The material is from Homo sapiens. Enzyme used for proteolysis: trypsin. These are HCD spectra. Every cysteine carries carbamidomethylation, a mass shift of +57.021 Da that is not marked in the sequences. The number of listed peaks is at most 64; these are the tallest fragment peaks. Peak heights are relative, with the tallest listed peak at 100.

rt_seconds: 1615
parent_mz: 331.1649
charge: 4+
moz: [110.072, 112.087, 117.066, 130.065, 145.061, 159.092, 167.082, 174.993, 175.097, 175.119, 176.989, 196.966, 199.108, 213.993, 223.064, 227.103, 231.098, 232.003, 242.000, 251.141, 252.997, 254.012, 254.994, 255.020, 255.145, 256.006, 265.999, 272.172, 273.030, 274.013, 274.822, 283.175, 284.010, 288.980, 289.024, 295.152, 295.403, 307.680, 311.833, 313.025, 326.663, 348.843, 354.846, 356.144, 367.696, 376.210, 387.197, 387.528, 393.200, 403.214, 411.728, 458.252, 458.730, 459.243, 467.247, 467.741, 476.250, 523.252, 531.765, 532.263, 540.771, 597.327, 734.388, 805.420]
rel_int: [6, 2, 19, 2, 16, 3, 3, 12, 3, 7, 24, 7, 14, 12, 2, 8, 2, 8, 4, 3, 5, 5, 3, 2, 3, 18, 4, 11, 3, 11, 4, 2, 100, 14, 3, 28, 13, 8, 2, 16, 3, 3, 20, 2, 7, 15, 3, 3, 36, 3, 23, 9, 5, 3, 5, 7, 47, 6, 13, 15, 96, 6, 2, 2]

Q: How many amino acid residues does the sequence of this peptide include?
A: Residues: 11.

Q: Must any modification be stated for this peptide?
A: None to report.

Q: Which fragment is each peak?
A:
175.12: y1 +R
272.17: y2 +P
458.25: y3 +W
307.68: y4 2+ +R
376.21: y5 2+ +H
251.14: y5 3+
411.73: y6 2+ +A
274.82: y6 3+
476.25: y7 2+ +E
540.77: y8 2+ +E
393.20: y9 3+ +P
295.15: y9 4+
145.06: b2 +GS
255.15: y2-NH3
597.33: y4-NH3
734.39: y5-NH3
367.70: y5-NH3 2+
805.42: y6-NH3
403.21: y6-NH3 2+
467.25: y7-H2O 2+
467.74: y7-NH3 2+
531.77: y8-H2O 2+
117.07: a2
326.66: precursor-H2O 4+
199.11: int(PE-CO)
227.10: int(PE)
356.14: int(PEE)
110.07: Imm-H
112.09: Imm-R-NH3
159.09: Imm-W
295.40: y9 4+ iso1
532.26: y8-H2O 2+ iso1

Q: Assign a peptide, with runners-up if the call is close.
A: GSPEEAHRWPR
Reliability: 0.99